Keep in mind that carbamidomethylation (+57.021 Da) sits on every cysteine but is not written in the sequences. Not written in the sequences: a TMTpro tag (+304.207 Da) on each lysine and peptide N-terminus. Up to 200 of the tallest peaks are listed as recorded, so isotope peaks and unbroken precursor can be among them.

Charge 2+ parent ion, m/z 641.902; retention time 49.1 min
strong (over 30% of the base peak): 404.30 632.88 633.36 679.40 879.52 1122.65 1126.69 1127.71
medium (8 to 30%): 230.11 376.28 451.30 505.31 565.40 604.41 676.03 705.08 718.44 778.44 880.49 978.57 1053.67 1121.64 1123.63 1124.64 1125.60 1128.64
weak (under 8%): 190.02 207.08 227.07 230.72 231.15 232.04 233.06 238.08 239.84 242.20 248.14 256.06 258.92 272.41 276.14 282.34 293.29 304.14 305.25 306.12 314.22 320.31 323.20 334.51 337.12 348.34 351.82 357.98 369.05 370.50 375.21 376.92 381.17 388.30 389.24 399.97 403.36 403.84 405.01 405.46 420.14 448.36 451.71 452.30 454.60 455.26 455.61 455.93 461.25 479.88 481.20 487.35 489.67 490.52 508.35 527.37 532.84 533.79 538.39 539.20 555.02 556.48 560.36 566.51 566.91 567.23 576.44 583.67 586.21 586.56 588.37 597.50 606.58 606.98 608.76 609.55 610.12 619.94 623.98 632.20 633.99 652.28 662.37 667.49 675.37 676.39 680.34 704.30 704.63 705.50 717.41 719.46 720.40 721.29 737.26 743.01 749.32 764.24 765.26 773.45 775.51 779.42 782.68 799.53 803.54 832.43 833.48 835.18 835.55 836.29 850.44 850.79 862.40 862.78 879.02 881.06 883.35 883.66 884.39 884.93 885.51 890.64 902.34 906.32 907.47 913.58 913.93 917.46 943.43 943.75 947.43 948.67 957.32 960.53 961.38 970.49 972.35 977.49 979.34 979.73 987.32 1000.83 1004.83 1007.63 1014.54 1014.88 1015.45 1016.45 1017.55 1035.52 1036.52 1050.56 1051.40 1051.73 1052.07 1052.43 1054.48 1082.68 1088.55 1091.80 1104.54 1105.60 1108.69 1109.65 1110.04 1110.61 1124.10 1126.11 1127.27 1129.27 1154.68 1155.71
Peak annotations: y1+ = 451.30, y2+ = 508.35, y3+ = 565.40, y4+ = 679.40, y5+ = 778.44, y6+ = 879.52, b1+ = 404.30, b2+ = 505.31, b3+ = 604.41, b4+ = 718.44, b5+ = 775.51, b6+ = 832.43, y4-NH3+ = 662.37, a1+ = 376.28, a3+ = 576.44, p-H2O++ = 633.36, y3+ iso1 = 566.51, y4+ iso1 = 680.34, b4+ iso1 = 719.46, y5+ iso1 = 779.42, b6+ iso1 = 833.48, y6+ iso1 = 880.49
Hits: {"VTVNGGK": "99%"}
PTMs: only the fixed ones
Molecular formula: C44[13C]14H101N11[15N]4O16
Intensity explained: 41%
From protein: Calcium-binding protein (KY5_3621c, A0A291QAC4)
Organism: Streptomyces formicae
Order not fixed by the main ion series: none

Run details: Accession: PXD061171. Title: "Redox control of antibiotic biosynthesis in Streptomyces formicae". organism=Streptomyces formicae. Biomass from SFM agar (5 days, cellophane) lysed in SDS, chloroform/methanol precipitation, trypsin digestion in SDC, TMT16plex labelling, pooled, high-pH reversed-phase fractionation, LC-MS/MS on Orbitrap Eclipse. Experimental condition: material: whole-cell biomass; medium: SFM agar; time: 5 days growth. The proteins had been digested by trypsin. Note that the data were acquired on Orbitrap Eclipse with CID fragmentation. Fragment m/z values are accurate only to about 0.5.